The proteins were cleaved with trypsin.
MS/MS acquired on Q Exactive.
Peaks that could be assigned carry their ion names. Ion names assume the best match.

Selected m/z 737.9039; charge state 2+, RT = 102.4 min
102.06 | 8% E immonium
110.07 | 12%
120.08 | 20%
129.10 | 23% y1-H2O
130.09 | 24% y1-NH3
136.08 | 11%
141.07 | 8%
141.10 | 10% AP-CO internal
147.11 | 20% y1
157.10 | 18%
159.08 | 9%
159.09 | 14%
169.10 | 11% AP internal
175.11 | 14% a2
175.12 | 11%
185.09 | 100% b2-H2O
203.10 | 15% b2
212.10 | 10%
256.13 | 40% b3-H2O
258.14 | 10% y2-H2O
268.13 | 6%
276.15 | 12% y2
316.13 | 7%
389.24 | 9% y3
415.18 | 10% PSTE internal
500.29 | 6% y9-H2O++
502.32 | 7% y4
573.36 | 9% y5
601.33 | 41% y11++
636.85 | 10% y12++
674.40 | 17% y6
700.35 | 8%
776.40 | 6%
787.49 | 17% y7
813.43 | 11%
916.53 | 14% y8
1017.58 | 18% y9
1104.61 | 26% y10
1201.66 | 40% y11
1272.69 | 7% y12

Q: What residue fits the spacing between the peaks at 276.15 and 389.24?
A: Observed difference: 113.09. Matching residue: leucine or isoleucine (L/I). Residue mass: 113.08.

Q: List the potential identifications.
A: TTAPSTELTALIEK
Reliability: firm
Other candidates: none in contention

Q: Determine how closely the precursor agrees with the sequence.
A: The expected m/z is 737.9036, making the error +0.4 ppm.